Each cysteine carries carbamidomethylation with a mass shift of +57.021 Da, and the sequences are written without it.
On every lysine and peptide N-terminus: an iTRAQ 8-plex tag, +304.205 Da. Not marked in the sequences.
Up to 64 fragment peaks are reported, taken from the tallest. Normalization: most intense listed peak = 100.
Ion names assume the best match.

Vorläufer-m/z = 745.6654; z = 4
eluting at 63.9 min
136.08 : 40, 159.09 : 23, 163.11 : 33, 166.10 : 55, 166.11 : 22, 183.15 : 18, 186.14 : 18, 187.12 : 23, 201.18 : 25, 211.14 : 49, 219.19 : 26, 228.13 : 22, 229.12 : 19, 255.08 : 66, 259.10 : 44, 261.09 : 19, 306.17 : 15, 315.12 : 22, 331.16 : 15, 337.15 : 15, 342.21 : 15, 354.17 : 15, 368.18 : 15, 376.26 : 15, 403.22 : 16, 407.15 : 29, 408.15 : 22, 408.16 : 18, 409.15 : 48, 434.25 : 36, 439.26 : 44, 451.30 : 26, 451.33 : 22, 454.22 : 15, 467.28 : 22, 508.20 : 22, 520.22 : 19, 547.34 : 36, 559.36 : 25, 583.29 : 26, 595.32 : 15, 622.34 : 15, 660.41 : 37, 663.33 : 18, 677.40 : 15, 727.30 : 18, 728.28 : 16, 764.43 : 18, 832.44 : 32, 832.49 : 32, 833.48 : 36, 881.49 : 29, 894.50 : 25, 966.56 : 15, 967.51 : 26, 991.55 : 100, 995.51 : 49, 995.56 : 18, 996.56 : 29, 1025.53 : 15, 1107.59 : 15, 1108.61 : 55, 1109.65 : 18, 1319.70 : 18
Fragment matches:
136.08,Imm-Y
434.25,b1
547.34,b2
559.36,y5
660.41,y6
894.50,y8
991.55,y9
1108.61,b7
Putative peptide: ELLGDYLPLVELTEVPSFTSALLR
Assignment confidence: highly likely
PTMs: only the fixed ones
Elemental formula: C131[13C]7H223N30[15N]O41
Precursor mass error: -6.6 ppm
Explained intensity: 21%
Cleavages seen: 7 of 23
Measured neutral mass: 2978.632 Da
Order not shown by the fragments: L3-L7, P8-V15, S17-F18, S20-R24

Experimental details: The biological material was derived from Arachis hypogaea. Sample details: run type: fraction series; material: shell; extract: high-pH reversed-phase peptide fraction; itraq channels: mixed treatment conditions. The sample was digested using trypsin. The measurements were made on TripleTOF 5600.